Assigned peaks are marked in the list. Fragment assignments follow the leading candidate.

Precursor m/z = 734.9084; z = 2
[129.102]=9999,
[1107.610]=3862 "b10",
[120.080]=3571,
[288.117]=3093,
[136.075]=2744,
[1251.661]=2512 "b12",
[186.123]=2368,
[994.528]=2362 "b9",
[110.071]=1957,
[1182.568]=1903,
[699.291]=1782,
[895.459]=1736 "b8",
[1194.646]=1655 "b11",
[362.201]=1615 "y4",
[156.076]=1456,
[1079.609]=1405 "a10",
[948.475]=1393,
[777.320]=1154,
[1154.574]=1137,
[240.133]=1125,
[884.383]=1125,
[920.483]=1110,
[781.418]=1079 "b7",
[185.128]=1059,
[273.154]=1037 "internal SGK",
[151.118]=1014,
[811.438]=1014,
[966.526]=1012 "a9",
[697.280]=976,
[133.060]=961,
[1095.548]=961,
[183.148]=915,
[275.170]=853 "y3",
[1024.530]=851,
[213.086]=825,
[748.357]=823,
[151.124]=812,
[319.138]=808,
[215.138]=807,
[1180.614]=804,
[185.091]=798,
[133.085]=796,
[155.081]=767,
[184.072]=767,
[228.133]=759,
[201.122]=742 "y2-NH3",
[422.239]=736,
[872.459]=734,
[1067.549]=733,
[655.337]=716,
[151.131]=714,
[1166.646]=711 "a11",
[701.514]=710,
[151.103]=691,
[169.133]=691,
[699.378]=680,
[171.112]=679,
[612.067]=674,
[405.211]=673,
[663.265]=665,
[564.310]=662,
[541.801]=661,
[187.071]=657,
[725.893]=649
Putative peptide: (-17.03)-QVTRALENVLSGKA
Estimated probability: 90%
Mods: cyclisation to pyroglutamate on the N-terminus
Matched intensity: 24%
Backbone bonds with an ion: 6 of 13
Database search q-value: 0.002
Taxon: Homo sapiens
Measured neutral mass: 1467.802 Da
Stretches of unproven order: Q1-E7, K13-A14

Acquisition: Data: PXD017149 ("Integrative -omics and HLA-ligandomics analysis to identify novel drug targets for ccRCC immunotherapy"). In terms of species, the sample is from Homo sapiens. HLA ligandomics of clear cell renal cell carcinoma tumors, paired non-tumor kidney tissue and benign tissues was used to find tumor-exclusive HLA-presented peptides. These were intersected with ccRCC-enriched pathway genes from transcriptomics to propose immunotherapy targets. Experimental condition: material: tumor tissue; clinical group: clear cell renal cell carcinoma; extract: HLA class II peptides (Tü39 and L243 immunoprecipitation). Take into account that no protease digestion was applied to these peptides. Setup: LTQ Orbitrap, HCD.